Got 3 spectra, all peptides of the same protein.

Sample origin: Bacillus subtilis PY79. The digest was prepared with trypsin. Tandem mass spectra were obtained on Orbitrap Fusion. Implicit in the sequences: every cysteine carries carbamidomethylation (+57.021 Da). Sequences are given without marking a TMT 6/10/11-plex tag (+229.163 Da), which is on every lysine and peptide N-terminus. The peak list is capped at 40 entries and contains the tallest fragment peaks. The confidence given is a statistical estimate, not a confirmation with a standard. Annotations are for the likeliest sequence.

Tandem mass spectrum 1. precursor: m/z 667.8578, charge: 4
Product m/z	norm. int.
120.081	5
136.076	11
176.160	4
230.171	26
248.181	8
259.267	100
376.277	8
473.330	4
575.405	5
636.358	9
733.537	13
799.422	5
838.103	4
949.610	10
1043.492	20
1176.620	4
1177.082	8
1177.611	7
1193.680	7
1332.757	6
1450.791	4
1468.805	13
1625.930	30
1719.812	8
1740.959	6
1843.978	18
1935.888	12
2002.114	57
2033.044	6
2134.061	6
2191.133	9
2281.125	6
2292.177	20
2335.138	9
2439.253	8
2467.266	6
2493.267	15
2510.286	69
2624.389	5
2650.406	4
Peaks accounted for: 120.081 = Imm-F; 136.076 = Imm-Y; 230.171 = intact tag; 376.277 = y1; 636.358 = b4; 733.537 = y2; 799.422 = b5; 949.610 = y4; 1043.492 = b7; 1193.680 = y6; 1332.757 = y7-17; 1625.930 = y9; 1719.812 = b12; 1740.959 = y10; 1935.888 = b14; 2191.133 = y14; 2292.177 = y15
Sequence: FTGTYEDYLREN(deam)TDKK [98%]

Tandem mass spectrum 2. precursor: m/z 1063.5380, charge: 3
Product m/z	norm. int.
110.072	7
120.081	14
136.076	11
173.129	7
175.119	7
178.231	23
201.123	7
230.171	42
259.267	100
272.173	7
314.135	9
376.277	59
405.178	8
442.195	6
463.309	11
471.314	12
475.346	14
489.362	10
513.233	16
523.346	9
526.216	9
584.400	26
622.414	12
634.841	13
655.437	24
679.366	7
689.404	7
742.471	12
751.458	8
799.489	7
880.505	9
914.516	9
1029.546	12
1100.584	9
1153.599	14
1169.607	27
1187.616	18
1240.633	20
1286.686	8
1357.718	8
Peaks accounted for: 120.081 = Imm-F; 173.129 = int(IS-28); 201.123 = int(IS); 230.171 = intact tag; 376.277 = y1; 471.314 = b3; 475.346 = y2; 584.400 = b4; 622.414 = y3; 655.437 = b5; 742.471 = b6; 751.458 = y4; 799.489 = b7; 880.505 = y5; 914.516 = b8; 1029.546 = b9; 1100.584 = b10; 1153.599 = y8; 1169.607 = b11-18; 1187.616 = b11; 1240.633 = y9; 1286.686 = b12; 1357.718 = b13
Sequence: GIAIASGN(deam)DASVAMAEFISGSEEEFVK [99%]

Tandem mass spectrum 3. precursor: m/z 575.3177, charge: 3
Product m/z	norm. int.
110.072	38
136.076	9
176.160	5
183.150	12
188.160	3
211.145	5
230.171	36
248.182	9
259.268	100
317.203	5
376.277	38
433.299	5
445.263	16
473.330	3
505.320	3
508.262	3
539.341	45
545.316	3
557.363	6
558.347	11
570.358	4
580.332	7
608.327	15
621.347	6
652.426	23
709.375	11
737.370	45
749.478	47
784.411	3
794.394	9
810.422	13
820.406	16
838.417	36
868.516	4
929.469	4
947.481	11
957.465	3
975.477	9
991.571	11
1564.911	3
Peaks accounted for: 110.072 = Imm-H; 136.076 = Imm-Y; 183.150 = int(PL-28); 211.145 = int(PL); 230.171 = intact tag; 317.203 = b1; 376.277 = y1; 445.263 = b2; 539.341 = y2; 580.332 = a3; 608.327 = b3; 652.426 = y3; 709.375 = a4; 737.370 = b4; 749.478 = y4; 810.422 = a5; 820.406 = b5-18; 838.417 = b5; 947.481 = a6; 957.465 = b6-18; 975.477 = b6
Sequence: SQYETHPLYK [99%]

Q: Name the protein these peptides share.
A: D-alanyl-D-alanine carboxypeptidase DacF (dacF, P38422).

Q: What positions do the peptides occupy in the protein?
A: GIAIASGNDASVAMAEFISGSEEEFVK (119-145), FTGTYEDYLRENTDKK (195-210), SQYETHPLYK (278-287).

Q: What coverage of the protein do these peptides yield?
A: That is 53 of 389 residues, so 14%.